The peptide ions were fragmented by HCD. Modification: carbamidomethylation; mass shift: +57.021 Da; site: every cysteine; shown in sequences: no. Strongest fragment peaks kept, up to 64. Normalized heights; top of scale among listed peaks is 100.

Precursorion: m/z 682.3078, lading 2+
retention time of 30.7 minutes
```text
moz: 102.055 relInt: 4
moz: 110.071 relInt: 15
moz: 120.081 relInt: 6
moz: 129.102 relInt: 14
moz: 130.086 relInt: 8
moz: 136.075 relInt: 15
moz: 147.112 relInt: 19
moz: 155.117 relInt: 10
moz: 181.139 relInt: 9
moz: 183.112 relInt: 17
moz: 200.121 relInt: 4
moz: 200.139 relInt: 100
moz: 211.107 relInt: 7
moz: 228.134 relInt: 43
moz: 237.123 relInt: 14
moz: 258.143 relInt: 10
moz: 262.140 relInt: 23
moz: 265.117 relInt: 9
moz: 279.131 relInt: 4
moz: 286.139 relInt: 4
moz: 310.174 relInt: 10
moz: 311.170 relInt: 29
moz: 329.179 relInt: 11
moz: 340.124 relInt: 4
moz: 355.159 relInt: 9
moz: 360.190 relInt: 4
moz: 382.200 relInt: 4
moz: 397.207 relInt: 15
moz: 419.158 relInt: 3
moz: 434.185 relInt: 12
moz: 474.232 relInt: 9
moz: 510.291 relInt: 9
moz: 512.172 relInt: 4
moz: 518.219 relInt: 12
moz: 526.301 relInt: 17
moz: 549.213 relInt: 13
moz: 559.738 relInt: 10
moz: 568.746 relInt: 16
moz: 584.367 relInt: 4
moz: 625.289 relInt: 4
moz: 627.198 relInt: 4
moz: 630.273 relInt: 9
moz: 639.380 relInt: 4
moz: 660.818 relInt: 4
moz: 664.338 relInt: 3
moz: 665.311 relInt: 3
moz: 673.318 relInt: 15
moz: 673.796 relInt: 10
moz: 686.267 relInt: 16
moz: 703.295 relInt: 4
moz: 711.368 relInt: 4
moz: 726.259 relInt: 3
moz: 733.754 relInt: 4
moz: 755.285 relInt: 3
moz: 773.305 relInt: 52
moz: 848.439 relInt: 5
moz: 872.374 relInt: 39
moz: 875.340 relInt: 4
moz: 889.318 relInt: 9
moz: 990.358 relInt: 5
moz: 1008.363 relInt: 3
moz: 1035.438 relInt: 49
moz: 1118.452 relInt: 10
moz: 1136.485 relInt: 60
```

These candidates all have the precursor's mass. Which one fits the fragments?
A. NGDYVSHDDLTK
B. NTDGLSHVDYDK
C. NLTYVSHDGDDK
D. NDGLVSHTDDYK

Answer: C (NLTYVSHDGDDK). Matched fragment ions of the b and y series: 2 for A, 3 for B, 14 for C and 3 for D.

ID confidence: 0.99
Peak identities: imm(H) (110.07) | y1-H2O (129.10) | y1-NH3 (130.09) | imm(Y) (136.08) | y1 (147.11) | a2 (200.14) | b2-NH3 (211.11) | b2 (228.13) | int(TY-CO) (237.12) | y2 (262.14) | int(TY) (265.12) | b3-H2O (311.17) | b3 (329.18) | int(SHD) (340.12) | y4 (434.19) | b4-H2O (474.23) | y9++ (518.22) | y5 (549.21) | y10-H2O++ (559.74) | y10++ (568.75) | y11++ (625.29) | p-NH3++ (673.80) | y6 (686.27) | y7-H2O (755.29) | y7 (773.31) | y8 (872.37) | y9 (1035.44) | y10 (1136.49)